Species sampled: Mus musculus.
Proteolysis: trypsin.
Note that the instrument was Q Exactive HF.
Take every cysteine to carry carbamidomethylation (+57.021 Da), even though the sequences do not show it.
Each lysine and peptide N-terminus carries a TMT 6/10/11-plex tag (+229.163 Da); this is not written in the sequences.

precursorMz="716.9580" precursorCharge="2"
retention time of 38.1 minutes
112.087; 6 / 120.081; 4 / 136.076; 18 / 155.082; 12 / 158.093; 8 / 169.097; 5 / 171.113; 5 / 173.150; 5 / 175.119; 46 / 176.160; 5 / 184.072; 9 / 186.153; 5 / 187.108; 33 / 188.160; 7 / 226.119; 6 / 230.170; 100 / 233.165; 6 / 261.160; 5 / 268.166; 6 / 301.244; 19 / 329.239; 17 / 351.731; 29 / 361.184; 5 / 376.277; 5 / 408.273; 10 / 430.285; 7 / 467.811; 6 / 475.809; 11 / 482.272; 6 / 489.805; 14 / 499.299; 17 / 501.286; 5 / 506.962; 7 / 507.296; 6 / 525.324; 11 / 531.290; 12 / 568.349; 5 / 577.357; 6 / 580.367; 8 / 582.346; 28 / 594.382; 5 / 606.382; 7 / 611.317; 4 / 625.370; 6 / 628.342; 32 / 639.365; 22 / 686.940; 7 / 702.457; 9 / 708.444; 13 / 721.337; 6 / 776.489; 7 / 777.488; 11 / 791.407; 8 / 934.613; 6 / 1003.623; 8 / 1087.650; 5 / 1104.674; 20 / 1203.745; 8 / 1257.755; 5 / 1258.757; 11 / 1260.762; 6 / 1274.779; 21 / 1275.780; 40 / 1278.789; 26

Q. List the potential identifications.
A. VTFKPQVR
ID confidence: very high
Also possible: none

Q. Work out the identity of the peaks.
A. {"175.119": "y1", "499.299": "y4", "1003.623": "y6", "1104.674": "y7", "329.239": "b1", "430.285": "b2", "577.357": "b3", "934.613": "b4", "467.811": "b4^2", "580.367": "b6^2", "158.093": "y1-NH3", "482.272": "y4-NH3", "1087.650": "y7-NH3", "301.244": "a1", "708.444": "precursor-NH3^2", "606.382": "int TFK", "112.087": "imm(R-NH3)", "120.081": "imm(F)", "230.170": "cleaved tag"}
Probable second peptide in the scan: KDLYANNVM(+15.99)SGGTTM(+15.99)YPGIADR [z=4] - y3 361.184, y5 531.290, y6 628.342, b2 702.457, y7 791.407